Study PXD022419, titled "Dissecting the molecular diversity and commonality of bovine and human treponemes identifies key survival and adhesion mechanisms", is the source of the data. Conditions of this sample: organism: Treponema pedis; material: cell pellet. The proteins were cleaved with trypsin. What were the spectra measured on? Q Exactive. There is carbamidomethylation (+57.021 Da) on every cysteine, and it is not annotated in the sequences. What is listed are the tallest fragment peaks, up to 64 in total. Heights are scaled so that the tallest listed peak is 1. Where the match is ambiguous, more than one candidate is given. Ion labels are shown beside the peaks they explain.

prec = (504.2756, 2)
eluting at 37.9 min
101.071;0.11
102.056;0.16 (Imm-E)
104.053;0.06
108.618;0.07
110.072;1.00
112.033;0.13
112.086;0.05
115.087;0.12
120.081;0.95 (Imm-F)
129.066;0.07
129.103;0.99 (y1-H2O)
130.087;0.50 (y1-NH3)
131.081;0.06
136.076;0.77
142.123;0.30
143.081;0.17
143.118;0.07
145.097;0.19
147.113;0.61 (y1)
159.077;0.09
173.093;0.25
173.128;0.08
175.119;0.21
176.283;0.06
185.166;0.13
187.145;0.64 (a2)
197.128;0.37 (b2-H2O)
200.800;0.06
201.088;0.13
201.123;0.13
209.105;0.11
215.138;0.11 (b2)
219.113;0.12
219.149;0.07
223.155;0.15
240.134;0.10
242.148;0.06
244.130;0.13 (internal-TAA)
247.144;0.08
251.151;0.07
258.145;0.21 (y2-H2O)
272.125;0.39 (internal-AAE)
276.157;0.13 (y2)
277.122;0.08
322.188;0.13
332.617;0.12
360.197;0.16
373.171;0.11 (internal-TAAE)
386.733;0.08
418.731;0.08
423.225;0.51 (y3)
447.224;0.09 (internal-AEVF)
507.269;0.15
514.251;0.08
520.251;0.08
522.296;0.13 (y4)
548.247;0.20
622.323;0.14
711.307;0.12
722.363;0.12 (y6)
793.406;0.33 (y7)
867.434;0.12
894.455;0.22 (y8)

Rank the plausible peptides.
ITAAEVFEK
ID confidence: 99%

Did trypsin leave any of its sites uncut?
No missed cleavages.

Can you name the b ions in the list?
b2.